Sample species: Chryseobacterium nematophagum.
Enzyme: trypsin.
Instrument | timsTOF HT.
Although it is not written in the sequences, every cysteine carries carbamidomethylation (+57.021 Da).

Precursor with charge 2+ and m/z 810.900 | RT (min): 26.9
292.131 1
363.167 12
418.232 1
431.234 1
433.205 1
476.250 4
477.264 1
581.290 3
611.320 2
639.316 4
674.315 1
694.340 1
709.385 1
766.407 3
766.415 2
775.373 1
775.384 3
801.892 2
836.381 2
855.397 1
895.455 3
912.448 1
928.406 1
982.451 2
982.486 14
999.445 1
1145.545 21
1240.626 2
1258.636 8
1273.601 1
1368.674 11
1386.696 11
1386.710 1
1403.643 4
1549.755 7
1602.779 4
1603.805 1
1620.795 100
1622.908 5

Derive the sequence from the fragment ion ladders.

Precursor neutral mass is 1619.785 Da (m/z 810.900, charge state 2+).

y ions in order from the C-terminus, measured from water plus a proton (19.018):
y? 418.232: +399.214 = an unassigned stretch
y? 581.290: +163.058 = Y
y? 709.385: +128.095 = K
y? 766.407: +57.022 = G
y? 895.455: +129.048 = E
y? 982.486: +87.031 = S
y? 1145.545: +163.059 = Y
y? 1258.636: +113.091 = L/I
y? 1386.696: +128.060 = Q
y? 1549.755: +163.059 = Y
The gap from the last y ion to the whole peptide (MH+) is 71.04, which corresponds to A

The b-ion series, read from the N-terminus, with a start of 1.007 (one proton):
b? 363.167: +362.160 = an unassigned stretch
b? 476.250: +113.083 = L/I
b? 639.316: +163.066 = Y
b? 855.397: +216.081 = a gap that may be D + T, or E + S (this step gives no order)
b? 1403.643: +548.246 = an unassigned stretch
Delta mass, final b ion to full peptide (MH+ minus water): 199.14 = a gap that may be A + K (this step gives no order)

b 1403.643 plus y 418.232 differs from the neutral mass plus two protons by 200.08 = a gap that may be A + E (this step gives no order)

Together the steps give AYQLYSEGKY{200.08}{199.14}, with each open stretch written as its mass. L = Leu or Ile.

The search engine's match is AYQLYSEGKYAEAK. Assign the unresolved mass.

The gap of 200.08 is AE, calculated 200.080.
The gap of 199.14 is AK, calculated 199.132.
Peptide mass: 1619.783 Da (calculated).

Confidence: almost certain, 99%
What each peak is:
1620.795: p
1145.545: y10
982.486: y9
363.167: b3
1368.674: y12-H2O
1386.696: y12
1258.636: y11
1549.755: y13
476.250: b4
639.316: b5
1403.643: b12
766.407: y7
581.290: y5
775.384: y13++
895.455: y8
611.320: a5
801.892: p-H2O++
1240.626: y11-H2O
709.385: y6
418.232: y4
855.397: b7
292.131: int. YQ